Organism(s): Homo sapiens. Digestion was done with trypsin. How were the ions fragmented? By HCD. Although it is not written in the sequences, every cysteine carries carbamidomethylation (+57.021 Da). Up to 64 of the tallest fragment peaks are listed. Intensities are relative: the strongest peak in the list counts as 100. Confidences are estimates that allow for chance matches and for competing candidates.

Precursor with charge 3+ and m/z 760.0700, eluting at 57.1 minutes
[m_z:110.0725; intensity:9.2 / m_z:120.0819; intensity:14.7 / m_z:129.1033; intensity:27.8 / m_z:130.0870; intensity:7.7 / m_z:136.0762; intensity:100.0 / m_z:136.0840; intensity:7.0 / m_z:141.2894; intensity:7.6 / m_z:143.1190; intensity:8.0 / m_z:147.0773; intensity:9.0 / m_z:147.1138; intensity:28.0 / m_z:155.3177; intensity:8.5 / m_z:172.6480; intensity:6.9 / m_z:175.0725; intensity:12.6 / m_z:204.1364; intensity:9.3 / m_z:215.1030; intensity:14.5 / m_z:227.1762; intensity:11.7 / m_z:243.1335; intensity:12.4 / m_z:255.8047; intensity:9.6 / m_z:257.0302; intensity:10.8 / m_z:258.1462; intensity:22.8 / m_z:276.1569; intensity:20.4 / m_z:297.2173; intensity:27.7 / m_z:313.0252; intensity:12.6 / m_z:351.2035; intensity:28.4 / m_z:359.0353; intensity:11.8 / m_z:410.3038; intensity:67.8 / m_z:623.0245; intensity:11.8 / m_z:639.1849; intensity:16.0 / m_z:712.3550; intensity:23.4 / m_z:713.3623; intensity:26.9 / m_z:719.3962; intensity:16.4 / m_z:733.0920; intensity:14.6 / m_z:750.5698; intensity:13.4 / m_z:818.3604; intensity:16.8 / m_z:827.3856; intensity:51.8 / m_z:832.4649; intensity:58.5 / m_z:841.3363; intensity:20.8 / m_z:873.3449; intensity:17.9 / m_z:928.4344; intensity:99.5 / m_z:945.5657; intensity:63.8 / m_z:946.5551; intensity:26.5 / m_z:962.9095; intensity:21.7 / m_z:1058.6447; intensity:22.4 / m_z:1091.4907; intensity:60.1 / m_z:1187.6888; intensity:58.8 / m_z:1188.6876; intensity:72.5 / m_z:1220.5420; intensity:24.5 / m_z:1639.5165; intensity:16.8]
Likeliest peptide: GLAHAIRLLLEYTDSSYVEK (prob. 90%)
Modified residues: none
Formula: C103H164N26O32
Precursor mass error: -5.4 ppm
Matched intensity: 38%
Backbone bonds with an ion: 7 of 19
From protein: Glutathione S-transferase Mu 5 (GSTM5, P46439)
Position in protein: 12-31
Species: Homo sapiens
Matched peaks:
147.1138 → y1
276.1569 → y2
712.3550 → y6
827.3856 → y7
928.4344 → y8
1091.4907 → y9
1220.5420 → y10
129.1033 → y1-H2O
130.0870 → y1-NH3
258.1462 → y2-H2O
143.1190 → a2
110.0725 → immonium H
136.0762 → immonium Y